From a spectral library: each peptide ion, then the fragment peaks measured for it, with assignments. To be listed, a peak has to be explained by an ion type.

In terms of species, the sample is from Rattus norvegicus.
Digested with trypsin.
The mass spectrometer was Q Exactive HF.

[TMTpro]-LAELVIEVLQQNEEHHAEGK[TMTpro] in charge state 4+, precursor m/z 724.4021
<peaks>
830.53 / 1000 "b5"
731.46 / 898 "b4"
618.38 / 450 "b3"
1723.87 / 408 "y12"
1593.76 / 302 "y11-NH3"
845.48 / 242 "y5"
708.42 / 222 "y4"
1072.66 / 216 "b7"
943.62 / 214 "b6"
1822.94 / 192 "y13"
1951.98 / 189 "y14"
1465.70 / 187 "y10-NH3"
1610.78 / 164 "y11"
1354.67 / 150 "y9"
110.07 / 148 "imm. H"
982.54 / 130 "y6"
2065.06 / 121 "y15"
1482.73 / 120 "y10"
637.38 / 117 "y3"
243.13 / 114 "EL internal"
508.34 / 106 "y2"
1933.96 / 100 "y14-H2O"
451.32 / 100 "y1"
489.34 / 60 "b2"
796.89 / 58 "y11-H2O²⁺"
418.30 / 57 "b1"
1805.91 / 55 "y13-NH3"
1111.58 / 52 "y7"
1592.76 / 48 "y11-H2O"
342.20 / 48 "ELV internal"
732.86 / 45 "y10-H2O²⁺"
1171.73 / 45 "b8"
1706.85 / 42 "y12-NH3"
1240.62 / 42 "y8"
185.16 / 41 "LV-CO internal"
305.21 / 38 "cleaved tag"
802.54 / 37 "a5"
213.16 / 31 "LV internal"
</peaks>
Estimated confidence: 0.99